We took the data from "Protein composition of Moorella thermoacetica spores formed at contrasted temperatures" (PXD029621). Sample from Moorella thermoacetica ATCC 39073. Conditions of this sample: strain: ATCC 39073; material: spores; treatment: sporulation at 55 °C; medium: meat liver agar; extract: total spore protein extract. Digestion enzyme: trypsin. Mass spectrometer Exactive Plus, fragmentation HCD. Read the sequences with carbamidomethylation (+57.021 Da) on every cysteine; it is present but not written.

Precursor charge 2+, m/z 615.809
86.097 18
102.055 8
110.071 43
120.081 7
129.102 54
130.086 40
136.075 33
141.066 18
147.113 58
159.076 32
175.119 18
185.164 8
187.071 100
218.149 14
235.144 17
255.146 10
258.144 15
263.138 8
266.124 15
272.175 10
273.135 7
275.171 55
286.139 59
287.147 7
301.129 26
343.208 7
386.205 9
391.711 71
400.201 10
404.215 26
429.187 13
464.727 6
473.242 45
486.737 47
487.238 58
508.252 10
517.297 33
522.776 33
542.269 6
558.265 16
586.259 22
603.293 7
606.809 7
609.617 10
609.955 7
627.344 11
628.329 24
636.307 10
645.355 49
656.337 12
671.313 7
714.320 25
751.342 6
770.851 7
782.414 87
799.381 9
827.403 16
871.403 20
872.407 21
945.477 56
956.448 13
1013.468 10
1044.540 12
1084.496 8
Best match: GEVYHQIEGAK (0.99)
PTMs: none; Cleavages seen: 9 of 10; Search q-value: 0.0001; Order not shown by the fragments: G1-E2
Labelled peaks:
86.097 18 imm L/I
102.055 8 imm E
110.071 43 imm H
120.081 7 ?
129.102 54 y_1-18
130.086 40 y_1-17
136.075 33 imm Y
141.066 18 ?
147.113 58 y_1
159.076 32 a_2
175.119 18 ?
185.164 8 ?
187.071 100 b_2
218.149 14 y_2
235.144 17 int. VY-28
255.146 10 ?
258.144 15 a_3
263.138 8 int. VY
266.124 15 int. HQ
272.175 10 ?
273.135 7 int. YH-28
275.171 55 y_3
286.139 59 b_3
287.147 7 ?
301.129 26 int. YH
343.208 7 ?
386.205 9 y_4-18
391.711 71 y_7^2
400.201 10 ?
404.215 26 y_4
429.187 13 int. YHQ
464.727 6 y_8-17^2
473.242 45 y_8^2
486.737 47 ?
487.238 58 ?
508.252 10 int. HQIE
517.297 33 y_5
522.776 33 y_9^2
542.269 6 int. YHQI
558.265 16 a_5
586.259 22 b_5
603.293 7 ?
606.809 7 parent-18^2
609.617 10 ?
609.955 7 ?
627.344 11 y_6-18
628.329 24 y_6-17
636.307 10 ?
645.355 49 y_6
656.337 12 ?
671.313 7 ?
714.320 25 b_6
751.342 6 ?
770.851 7 ?
782.414 87 y_7
799.381 9 ?
827.403 16 b_7
871.403 20 ?
872.407 21 ?
945.477 56 y_8
956.448 13 b_8
1013.468 10 b_9
1044.540 12 y_9
1084.496 8 b_10